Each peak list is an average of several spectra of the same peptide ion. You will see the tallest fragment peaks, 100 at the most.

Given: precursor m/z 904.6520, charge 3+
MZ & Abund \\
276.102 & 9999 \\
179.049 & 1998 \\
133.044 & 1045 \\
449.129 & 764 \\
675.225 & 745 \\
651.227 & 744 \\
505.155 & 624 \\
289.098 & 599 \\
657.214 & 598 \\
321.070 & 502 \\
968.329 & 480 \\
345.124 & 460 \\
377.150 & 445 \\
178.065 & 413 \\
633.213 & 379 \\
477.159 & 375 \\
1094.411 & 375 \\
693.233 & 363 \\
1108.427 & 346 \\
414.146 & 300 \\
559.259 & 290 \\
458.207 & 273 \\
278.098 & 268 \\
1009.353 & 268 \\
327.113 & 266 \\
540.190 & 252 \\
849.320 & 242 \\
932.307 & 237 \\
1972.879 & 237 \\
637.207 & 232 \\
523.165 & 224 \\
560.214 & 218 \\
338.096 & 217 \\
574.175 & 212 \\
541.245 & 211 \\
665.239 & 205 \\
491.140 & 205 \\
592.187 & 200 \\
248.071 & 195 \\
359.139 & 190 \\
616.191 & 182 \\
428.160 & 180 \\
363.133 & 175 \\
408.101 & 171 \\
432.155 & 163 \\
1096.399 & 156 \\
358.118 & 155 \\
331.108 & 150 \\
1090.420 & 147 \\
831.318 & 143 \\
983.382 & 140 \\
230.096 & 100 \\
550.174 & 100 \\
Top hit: TTC(+57.02)C(+57.02)QPTC(+57.02)VTSC(+57.02)C(+57.02)QPSC(+57.02)C(+57.02)STPC(+57.02)
Probability correct: 99%
Chemical formula: C99H162N32O41S8
Calculated mass: 2710.9341 Da
Cleavages seen: 11 of 21
Matched peaks:
ion	m/z
y1	179.049
y2	276.102
y3	377.150
y8	968.329
y9	1096.399
b3	363.133
b4	523.165
b5	651.227
b7	849.320
b8	1009.353
b9	1108.427
y3-H2O	359.139
b3-H2O	345.124
b4-H2O	505.155
b5-H2O	633.213
b7-H2O	831.318
b9-H2O	1090.420
SC(+57.02) internal	248.071
C(+57.02)Q internal	289.098
C(+57.02)C(+57.02) internal	321.070
SC(+57.02)C(+57.02) internal	408.101
C(+57.02)C(+57.02)Q internal	449.129
PTC(+57.02)V internal	458.207
TC(+57.02)C(+57.02)Q internal	550.174
PTC(+57.02)VT internal	559.259
PSC(+57.02)C(+57.02)S internal	592.187
PSC(+57.02)C(+57.02)ST internal	693.233
Imm-C(cam)	133.044

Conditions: The sample was sourced from Homo sapiens. How were the ions fragmented? By HCD.